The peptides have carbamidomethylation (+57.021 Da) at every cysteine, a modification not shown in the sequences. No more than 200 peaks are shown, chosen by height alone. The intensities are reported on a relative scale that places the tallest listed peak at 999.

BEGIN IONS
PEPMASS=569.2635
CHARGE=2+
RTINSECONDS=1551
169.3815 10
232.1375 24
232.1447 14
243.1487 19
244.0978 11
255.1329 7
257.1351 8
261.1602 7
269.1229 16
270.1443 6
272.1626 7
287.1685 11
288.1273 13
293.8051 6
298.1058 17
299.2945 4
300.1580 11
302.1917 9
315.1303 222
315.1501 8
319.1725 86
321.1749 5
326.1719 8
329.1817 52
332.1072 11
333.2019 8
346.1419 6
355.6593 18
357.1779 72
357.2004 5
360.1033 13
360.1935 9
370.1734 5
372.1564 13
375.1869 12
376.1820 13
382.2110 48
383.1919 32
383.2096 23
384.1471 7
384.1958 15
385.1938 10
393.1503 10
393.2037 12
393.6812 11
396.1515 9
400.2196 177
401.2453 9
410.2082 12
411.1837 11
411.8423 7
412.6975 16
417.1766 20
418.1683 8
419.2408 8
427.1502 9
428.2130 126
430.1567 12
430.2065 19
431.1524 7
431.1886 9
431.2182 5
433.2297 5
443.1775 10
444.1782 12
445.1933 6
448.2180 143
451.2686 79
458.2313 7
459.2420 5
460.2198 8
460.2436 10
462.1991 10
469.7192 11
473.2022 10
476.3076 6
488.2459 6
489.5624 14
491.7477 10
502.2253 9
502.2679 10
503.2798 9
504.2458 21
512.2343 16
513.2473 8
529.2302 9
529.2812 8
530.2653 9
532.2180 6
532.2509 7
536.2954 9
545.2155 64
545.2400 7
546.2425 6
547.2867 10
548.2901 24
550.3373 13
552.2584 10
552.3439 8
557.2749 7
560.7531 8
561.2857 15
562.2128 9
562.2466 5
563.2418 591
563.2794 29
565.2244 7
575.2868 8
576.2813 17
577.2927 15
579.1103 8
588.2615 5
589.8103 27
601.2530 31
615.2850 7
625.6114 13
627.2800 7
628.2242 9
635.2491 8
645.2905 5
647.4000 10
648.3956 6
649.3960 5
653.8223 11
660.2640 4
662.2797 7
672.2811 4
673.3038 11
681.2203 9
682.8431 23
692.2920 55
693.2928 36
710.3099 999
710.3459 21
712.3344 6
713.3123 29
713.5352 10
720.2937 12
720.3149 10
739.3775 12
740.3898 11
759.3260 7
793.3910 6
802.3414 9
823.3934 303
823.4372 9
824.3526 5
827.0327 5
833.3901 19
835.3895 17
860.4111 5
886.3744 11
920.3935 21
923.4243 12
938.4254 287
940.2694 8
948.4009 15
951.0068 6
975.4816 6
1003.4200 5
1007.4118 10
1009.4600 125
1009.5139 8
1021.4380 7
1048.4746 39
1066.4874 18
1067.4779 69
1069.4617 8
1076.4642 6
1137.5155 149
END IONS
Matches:
1. AGADLFDESGR [99%]
Molecular formula: C47H72N14O19; Theoretical neutral mass: 1136.5098 Da; Matched intensity: 67%; Cleavages seen: 9 of 10; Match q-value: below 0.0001; Protein: aminomethyltransferase (gcvT, Q578L1); Protein positions: 297-307; Species: Brucella abortus
Matched peaks: 710.3099 -> y6, 563.2418 -> y5, 823.3934 -> y7, 938.4254 -> y8, 315.1303 -> b4, 400.2196 -> a5, 1137.5155 -> p, 448.2180 -> y4, 428.2130 -> b5, 1009.4600 -> y9, 319.1725 -> y3, 357.1779 -> GADL internal, 692.2920 -> y6-H2O, 1048.4746 -> y10-H2O, 693.2928 -> y6-H2O isotope, 232.1375 -> y2, 430.2065 -> y4-H2O, 355.6593 -> y6^2+, 1066.4874 -> y10, 410.2082 -> b5-H2O, 332.1072 -> DES internal, 300.1580 -> ADL internal, 469.7192 -> y8^2+, 547.2867 -> a6, 431.1886 -> y4-NH3, 575.2868 -> b6, 560.7531 -> p-NH3^2+, 557.2749 -> b6-H2O, 545.2400 -> y5-H2O, 261.1602 -> LF internal

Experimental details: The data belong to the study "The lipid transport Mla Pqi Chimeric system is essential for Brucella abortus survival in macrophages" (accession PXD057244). The specimen is from Brucella abortus. The sample: material: cell lysate; extract: Strep-tag affinity pull-down of MpcA (MagStrep XT beads). The protease here was trypsin. Data acquired on timsTOF Pro.